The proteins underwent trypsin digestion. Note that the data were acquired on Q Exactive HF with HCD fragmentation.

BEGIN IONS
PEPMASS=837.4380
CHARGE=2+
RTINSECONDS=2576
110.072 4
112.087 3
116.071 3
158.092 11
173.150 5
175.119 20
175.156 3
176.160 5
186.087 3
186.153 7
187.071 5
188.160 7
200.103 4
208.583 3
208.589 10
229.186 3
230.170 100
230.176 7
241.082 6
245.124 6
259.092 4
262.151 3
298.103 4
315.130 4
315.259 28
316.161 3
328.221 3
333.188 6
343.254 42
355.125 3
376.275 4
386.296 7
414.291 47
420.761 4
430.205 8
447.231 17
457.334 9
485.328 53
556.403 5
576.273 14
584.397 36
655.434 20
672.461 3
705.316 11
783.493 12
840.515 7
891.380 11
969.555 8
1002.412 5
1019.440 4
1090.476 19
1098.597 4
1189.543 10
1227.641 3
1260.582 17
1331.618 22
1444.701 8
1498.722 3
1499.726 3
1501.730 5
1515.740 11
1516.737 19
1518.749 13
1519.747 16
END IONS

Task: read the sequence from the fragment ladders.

The 2+ precursor ion, m/z 837.4380, has neutral mass 1672.861 Da.

y series, C-terminal end first, starting from the mass of water plus a proton (19.018):
y1 175.119: +156.101 = R
y2 262.151: +87.032 = S
y3 333.188: +71.037 = A
y4 447.231: +114.043 = N
y5 576.273: +129.042 = E
y6 705.316: +129.043 = E
y 891.380: +186.064 = perhaps W, or A + D, or E + G (order unknown)
y 1019.440: +128.060 = Q
y 1090.476: +71.036 = A
y 1189.543: +99.067 = V
y 1260.582: +71.039 = A
y 1331.618: +71.036 = A
Final y -> MH+: 342.25 = L/I with the terminal +229.16

From the N-terminus, the b series, with one proton (1.007) as its origin:
b1 343.254: +342.247 = L/I with the terminal +229.16
b2 414.291: +71.037 = A
b3 485.328: +71.037 = A
b4 584.397: +99.069 = V
b5 655.434: +71.037 = A
b6 783.493: +128.059 = Q
b7 840.515: +57.022 = G
b8 969.555: +129.040 = E
b9 1098.597: +129.042 = E
b10 1227.641: +129.044 = E

The peptide in the match is (tmt)-LAAVAQGEEENASR, at 1672.858 Da by calculation. Telling L from I takes more than these masses.

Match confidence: high
Annotated peaks: 230.170 whole tag; 485.328 b_3; 414.291 b_2; 343.254 b_1; 584.397 b_4; 315.259 a_1; 1331.618 y_13; 655.434 b_5; 175.119 y_1; 1090.476 y_10; 447.231 y_4; 1260.582 y_12; 576.273 y_5; 783.493 b_6; 705.316 y_6; 891.380 y_8; 158.092 y_1-NH3; 1189.543 y_11; 457.334 a_3; 430.205 y_4-NH3; 969.555 b_8; 840.515 b_7; 386.296 a_2; 245.124 y_2-NH3; 333.188 y_3; 241.082 int EE-H2O; 556.403 a_4; 187.071 int GE; 1002.412 y_9-NH3; 1019.440 y_9; 1098.597 b_9; 200.103 int AQ; 315.130 int QGE; 259.092 int EE; 262.151 y_2; 112.087 imm. R-NH3; 186.087 int QG; 1227.641 b_10; 316.161 y_3-NH3